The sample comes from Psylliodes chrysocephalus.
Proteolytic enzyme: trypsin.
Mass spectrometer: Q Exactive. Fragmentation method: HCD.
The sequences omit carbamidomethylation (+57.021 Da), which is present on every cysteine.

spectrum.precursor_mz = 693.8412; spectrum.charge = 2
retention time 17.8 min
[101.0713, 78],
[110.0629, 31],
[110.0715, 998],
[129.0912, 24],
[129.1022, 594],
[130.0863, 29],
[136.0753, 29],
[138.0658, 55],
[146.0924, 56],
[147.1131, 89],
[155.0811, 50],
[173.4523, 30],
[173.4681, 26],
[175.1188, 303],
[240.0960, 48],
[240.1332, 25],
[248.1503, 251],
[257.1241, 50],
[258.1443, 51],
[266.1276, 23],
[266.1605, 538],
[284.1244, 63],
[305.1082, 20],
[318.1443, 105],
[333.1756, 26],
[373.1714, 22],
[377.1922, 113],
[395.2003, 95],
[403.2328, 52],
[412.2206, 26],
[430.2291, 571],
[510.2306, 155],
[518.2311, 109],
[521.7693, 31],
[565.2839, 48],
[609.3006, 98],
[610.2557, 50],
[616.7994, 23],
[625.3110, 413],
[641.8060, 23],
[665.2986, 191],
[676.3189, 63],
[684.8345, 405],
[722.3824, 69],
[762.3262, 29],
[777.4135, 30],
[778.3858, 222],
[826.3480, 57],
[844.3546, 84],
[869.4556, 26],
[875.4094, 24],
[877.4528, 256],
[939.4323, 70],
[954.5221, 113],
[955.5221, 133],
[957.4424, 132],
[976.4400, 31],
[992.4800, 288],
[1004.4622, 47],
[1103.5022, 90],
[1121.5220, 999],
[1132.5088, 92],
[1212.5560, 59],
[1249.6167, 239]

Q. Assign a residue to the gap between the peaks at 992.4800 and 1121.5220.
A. Delta = 129.0420; match: glutamate (E) (residue mass 129.0426).

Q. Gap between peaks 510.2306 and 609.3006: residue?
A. That is a gap of 99.0700, so it matches valine (V) (residue mass 99.0684).

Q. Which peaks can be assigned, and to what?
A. y1+ +R 175.1188; y4+ +NND 518.2311; y5+ +F 665.2986; y6+ +L 778.3858; y7+ +V 877.4528; y8+ +D 992.4800; y9+ +E 1121.5220; y10+ +K 1249.6167; y10++ 625.3110; b2+ +HK 266.1605; b3+ +E 395.2003; b4+ +D 510.2306; b5+ +V 609.3006; b6+ +L 722.3824; b7+ +F 869.4556; b10+ +NND 1212.5560; y7-H2O++ 430.2291; y9-H2O+ 1103.5022; y10-NH3++ 616.7994; b2-H2O+ 248.1503; b3-H2O+ 377.1922; precursor-H2O++ 684.8345; KE-H2O internal 240.1332; KE internal 258.1443; KED internal 373.1714; imm(H) 110.0715

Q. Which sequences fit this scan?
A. HKEDVLFNNDR
Conf.: 0.99